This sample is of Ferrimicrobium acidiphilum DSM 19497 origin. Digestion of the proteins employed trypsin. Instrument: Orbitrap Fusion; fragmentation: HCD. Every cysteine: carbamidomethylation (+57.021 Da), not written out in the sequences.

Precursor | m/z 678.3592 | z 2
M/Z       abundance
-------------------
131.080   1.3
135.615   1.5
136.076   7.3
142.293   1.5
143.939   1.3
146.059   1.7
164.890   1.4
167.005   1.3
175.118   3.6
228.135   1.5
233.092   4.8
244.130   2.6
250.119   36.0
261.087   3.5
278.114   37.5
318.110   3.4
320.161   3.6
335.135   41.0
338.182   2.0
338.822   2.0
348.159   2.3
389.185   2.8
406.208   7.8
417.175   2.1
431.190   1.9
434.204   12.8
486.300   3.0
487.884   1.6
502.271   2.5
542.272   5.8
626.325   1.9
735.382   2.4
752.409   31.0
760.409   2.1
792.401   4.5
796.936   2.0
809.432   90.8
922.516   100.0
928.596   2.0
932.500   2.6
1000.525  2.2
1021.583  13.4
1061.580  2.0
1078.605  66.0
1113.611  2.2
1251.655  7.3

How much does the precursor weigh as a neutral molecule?
Subtract 1.00728 from the m/z and multiply the result by 2: 1354.704 Da.

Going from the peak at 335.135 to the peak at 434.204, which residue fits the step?
That is a gap of 99.069, so it matches valine (V) (residue mass 99.068).

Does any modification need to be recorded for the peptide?
No, none.

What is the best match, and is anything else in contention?
NYGVLGPLGFYR
Confidence: 0.99

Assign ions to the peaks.
175.118 y1+ | 338.182 y2+ | 542.272 y4+ | 752.409 y6+ | 809.432 y7+ | 922.516 y8+ | 1021.583 y9+ | 1078.605 y10+ | 278.114 b2+ | 335.135 b3+ | 434.204 b4+ | 735.382 y6-NH3+ | 792.401 y7-NH3+ | 1061.580 y10-NH3+ | 261.087 b2-NH3+ | 318.110 b3-NH3+ | 417.175 b4-NH3+ | 1000.525 b10-H2O+ | 250.119 a2+ | 406.208 a4+ | 320.161 int(YGV) | 136.076 Y immonium

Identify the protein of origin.
thioredoxin-dependent peroxiredoxin (bcp1, A0A0D8FXG0), residues 102 to 113.